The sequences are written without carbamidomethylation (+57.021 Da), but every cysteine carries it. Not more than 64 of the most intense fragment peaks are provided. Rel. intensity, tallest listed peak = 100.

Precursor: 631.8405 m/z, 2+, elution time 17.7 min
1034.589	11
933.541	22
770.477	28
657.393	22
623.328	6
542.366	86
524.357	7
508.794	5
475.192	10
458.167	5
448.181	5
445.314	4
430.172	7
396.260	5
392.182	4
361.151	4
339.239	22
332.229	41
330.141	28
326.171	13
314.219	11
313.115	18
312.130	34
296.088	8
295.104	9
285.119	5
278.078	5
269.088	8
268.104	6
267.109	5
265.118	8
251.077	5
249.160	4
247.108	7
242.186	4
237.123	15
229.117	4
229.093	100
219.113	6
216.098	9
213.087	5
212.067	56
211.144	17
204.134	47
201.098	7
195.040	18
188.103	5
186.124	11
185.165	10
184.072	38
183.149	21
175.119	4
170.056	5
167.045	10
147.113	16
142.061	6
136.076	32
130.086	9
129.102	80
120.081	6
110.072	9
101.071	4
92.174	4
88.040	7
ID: NNTYLDPIKGK
Confidence: 99%
Molecular formula: C56H91N15O18
Calculated mass: 1261.6667 Da
Bond coverage: 9 of 10
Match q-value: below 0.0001
Measured neutral mass: 1261.666 Da
Order taken from the database: none
Fragment matches: {"229.093": "b2", "542.366": "y5", "129.102": "y1-H2O", "212.067": "b2-NH3", "204.134": "y2", "332.229": "y3", "312.130": "b3-H2O", "136.076": "imm. Y", "770.477": "y7", "330.141": "b3", "933.541": "y8", "657.393": "y6", "339.239": "int(PIK)", "183.149": "int(PI-CO)", "313.115": "b3-NH3", "211.144": "int(PI)", "147.113": "y1", "237.123": "int(TY-CO)", "326.171": "int(LDP)", "186.124": "y2-H2O", "1034.589": "y9", "314.219": "y3-H2O", "475.192": "b4-H2O", "216.098": "int(NT)", "130.086": "y1-NH3", "265.118": "int(TY)", "88.040": "imm. D", "201.098": "a2", "247.108": "int(TY-H2O)", "623.328": "p-NH3++", "508.794": "y9-H2O++", "396.260": "int(PIKG)", "213.087": "int(DP)", "188.103": "int(NT-CO)", "229.117": "int(LD)", "445.314": "y4", "392.182": "int(YLD)", "242.186": "int(IK)"}

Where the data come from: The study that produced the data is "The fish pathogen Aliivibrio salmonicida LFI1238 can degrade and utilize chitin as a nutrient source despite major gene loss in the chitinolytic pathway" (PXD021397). The sample material stems from Aliivibrio salmonicida LFI1238. The sample: strain: LFI1238; medium: minimal medium with 1% beta-chitin as sole carbon source; time: mid-exponential phase. Proteins were subjected to digestion with trypsin. Fragment spectra were generated by HCD and measured on Q Exactive.